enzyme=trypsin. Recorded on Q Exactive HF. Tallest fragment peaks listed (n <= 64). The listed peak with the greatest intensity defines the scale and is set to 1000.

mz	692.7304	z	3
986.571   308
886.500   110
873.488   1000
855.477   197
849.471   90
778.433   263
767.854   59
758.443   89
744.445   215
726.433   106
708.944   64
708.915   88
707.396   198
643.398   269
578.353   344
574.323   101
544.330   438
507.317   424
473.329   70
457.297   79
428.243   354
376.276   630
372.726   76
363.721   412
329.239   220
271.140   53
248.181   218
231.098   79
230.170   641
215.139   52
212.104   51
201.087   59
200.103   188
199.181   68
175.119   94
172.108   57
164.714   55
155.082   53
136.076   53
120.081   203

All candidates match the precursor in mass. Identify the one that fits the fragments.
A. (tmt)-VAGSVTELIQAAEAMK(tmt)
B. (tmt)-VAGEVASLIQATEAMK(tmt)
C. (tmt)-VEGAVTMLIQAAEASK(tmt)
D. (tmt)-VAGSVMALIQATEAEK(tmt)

Option: A; peptide: (tmt)-VAGSVTELIQAAEAMK(tmt).

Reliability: 0.99
Peak labels: 172.108 = int QA-CO, 200.103 = int QA, 201.087 = int AE, 230.170 = whole tag, 231.098 = int TE, 271.140 = int QAA, 329.239 = b1, 376.276 = y1, 457.297 = b3, 507.317 = y2, 544.330 = b4, 578.353 = y3, 643.398 = b5, 707.396 = y4, 726.433 = b6-H2O, 744.445 = b6, 778.433 = y5, 849.471 = y6, 855.477 = b7-H2O, 873.488 = b7, 986.571 = b8